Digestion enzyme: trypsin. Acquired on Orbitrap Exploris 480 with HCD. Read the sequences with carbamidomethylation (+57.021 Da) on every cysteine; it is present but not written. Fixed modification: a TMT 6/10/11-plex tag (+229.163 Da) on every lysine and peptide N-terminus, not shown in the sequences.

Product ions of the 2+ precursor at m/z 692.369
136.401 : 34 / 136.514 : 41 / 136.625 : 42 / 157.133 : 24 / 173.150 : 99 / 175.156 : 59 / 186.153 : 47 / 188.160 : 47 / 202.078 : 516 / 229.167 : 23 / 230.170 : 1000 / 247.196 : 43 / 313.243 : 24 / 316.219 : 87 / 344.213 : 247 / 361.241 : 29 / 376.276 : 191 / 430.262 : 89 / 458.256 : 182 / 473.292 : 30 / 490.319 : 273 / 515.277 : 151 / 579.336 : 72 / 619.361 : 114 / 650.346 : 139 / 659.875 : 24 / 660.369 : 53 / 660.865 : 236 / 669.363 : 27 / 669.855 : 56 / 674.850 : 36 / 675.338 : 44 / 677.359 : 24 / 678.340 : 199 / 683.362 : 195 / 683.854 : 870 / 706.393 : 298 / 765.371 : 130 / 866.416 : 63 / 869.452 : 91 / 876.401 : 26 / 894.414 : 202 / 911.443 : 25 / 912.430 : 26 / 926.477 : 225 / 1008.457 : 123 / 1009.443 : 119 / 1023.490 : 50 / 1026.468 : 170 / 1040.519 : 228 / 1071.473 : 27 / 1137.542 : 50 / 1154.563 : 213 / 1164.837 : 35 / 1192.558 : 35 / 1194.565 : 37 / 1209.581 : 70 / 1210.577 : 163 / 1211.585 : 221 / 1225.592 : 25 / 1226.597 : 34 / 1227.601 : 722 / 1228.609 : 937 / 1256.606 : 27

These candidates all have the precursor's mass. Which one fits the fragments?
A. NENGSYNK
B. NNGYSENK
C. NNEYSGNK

Final answer: B, NNGYSENK. Matches among the b and y ions: 6 for A, 14 for B and 8 for C.

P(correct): 0.99
Ions assigned: 376.276 is y_1+; 490.319 is y_2+; 619.361 is y_3+; 706.393 is y_4+; 869.452 is y_5+; 926.477 is y_6+; 1040.519 is y_7+; 344.213 is b_1+; 458.256 is b_2+; 515.277 is b_3+; 678.340 is b_4+; 765.371 is b_5+; 894.414 is b_6+; 1008.457 is b_7+; 473.292 is y_2-NH3+; 1023.490 is y_7-NH3+; 876.401 is b_6-H2O+; 316.219 is a_1+; 430.262 is a_2+; 650.346 is a_4+; 866.416 is a_6+; 683.362 is precursor-H2O++; 683.854 is precursor-NH3++; 230.170 is tag ion